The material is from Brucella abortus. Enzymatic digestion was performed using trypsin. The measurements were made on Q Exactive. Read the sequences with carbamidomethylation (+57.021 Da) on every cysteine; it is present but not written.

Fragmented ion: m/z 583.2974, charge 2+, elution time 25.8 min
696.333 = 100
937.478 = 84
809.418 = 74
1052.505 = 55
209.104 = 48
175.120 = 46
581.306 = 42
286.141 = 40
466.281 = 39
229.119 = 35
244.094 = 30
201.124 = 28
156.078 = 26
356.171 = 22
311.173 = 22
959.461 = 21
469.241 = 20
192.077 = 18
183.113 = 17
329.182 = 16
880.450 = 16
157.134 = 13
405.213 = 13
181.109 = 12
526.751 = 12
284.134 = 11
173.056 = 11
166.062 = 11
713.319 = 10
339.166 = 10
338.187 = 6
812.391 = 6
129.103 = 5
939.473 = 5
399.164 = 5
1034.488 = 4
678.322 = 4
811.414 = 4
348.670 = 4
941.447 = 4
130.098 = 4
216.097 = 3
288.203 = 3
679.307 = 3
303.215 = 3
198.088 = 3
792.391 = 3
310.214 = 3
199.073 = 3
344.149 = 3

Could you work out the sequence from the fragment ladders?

The uncharged mass of the precursor at m/z 583.2974 (2+) is 1164.580 Da.

y ladder, starting at 19.018 for water plus a proton, read from the C-terminus:
y1 175.120: +156.102 = R
y2 303.215: +128.095 = K
y3 466.281: +163.066 = Y
y4 581.306: +115.025 = D
y5 696.333: +115.027 = D
y6 809.418: +113.085 = L/I
y7 880.450: +71.032 = A
y8 937.478: +57.028 = G
y9 1052.505: +115.027 = D
Interval from the last y ion to the full peptide (MH+): 113.08 = L/I

The b ladder begins at 1.007 (a proton) and is read from the N-terminus:
b2 229.119: +228.112 = a gap that fits D + L/I, or E + V, or M + P (order open)
b3 286.141: +57.022 = G

The peptide that matches is LDGAIDDYKR, with a calculated mass of 1164.578 Da. Note that the steps do not separate L from I.

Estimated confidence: high
Peak labels: 173.056 internal-DG | 175.120 y1 | 201.124 a2 | 229.119 b2 | 244.094 internal-DGA | 286.141 b3 | 303.215 y2 | 339.166 b4-H2O | 344.149 internal-IDD | 348.670 y5^2+ | 405.213 y6^2+ | 466.281 y3 | 469.241 y8^2+ | 526.751 y9^2+ | 581.306 y4 | 678.322 y5-H2O | 679.307 y5-NH3 | 696.333 y5 | 792.391 y6-NH3 | 809.418 y6 | 880.450 y7 | 937.478 y8 | 1034.488 y9-H2O | 1052.505 y9